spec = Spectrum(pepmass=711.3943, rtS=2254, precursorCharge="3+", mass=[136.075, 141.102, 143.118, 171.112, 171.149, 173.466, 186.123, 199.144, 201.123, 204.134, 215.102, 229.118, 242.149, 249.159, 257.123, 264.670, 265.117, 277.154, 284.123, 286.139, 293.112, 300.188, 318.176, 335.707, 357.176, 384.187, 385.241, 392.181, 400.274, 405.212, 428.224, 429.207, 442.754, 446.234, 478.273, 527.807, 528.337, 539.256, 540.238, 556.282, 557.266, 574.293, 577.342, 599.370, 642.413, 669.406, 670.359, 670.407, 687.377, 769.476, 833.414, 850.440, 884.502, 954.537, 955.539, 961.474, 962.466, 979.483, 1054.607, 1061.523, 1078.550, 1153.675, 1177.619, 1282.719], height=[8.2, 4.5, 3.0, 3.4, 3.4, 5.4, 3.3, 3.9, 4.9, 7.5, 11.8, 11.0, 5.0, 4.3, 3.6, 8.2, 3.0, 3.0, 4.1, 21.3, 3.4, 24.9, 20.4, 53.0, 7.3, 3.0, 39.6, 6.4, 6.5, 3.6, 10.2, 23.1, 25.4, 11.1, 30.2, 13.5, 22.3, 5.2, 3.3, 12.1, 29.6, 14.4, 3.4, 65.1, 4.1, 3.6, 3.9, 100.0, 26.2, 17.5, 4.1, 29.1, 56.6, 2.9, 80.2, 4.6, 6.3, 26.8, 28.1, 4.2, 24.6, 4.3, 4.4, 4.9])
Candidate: no peptide assigned
Neutral mass: 2131.161 Da

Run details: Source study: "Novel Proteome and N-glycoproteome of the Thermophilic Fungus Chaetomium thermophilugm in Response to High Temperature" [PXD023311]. The sample derives from Thermochaetoides thermophila. Conditions of this sample: strain: CGMCC 3.17990; material: mycelium; medium: CCM medium; time: 3 days growth; temperature: 30, 50 and 55 °C mixed in one TMT set; fraction: 17. Proteins were digested with trypsin. The peptide ions were fragmented by HCD; the mass spectrometer was Q Exactive Plus.